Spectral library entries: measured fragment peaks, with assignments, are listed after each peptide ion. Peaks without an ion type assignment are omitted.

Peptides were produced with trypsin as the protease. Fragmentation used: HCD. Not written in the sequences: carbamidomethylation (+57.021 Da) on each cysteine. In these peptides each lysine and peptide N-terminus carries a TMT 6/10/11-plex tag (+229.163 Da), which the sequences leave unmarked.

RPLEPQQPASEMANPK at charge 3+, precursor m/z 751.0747
230.169 [100] (whole tag)
376.274 [55] (y1+)
473.326 [46] (y2+)
539.810 [16] (b7++)
708.419 [13] (b4-NH3+)
950.554 [11] (b6+)
725.446 [10] (b4+)
1050.621 [10] (a7+)
1078.614 [9] (b7+)
587.370 [8] (y3+)
386.270 [6] (b1+)
922.562 [6] (a6+)
731.891 [6] (b11++)
588.337 [6] (b8++)
237.166 [6] (y2++)
475.780 [6] (b6++)
363.227 [5] (b4++)
Chance of being right: 0.99

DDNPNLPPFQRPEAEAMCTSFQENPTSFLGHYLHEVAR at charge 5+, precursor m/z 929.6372
574.263 [100] (b3+)
785.357 [100] (b5+)
120.080 [66] (imm. F)
898.441 [61] (b6+)
1081.546 [51] (y9+)
813.918 [42] (y14++)
460.221 [41] (b2+)
212.102 [36] (internal-NP)
887.468 [34] (y7+)
1010.993 [32] (b16++)
870.446 [28] (y7-NH3+)
611.322 [28] (y5+)
724.406 [26] (y6+)
975.475 [24] (b15++)
1024.525 [22] (y8+)
1194.631 [21] (y10+)
1076.514 [18] (b17++)
133.042 [18] (imm. C(cam))
175.118 [18] (y1+)
474.264 [14] (y4+)
1626.827 [14] (y14+)
757.362 [13] (a5+)
110.070 [13] (imm. H)
345.222 [13] (y3+)
1428.728 [12] (y12+)
714.869 [11] (y12++)
1341.698 [11] (y11+)
990.978 [11] (y17-NH3++)
276.133 [10] (internal-FQ)
Chance of being right: 0.99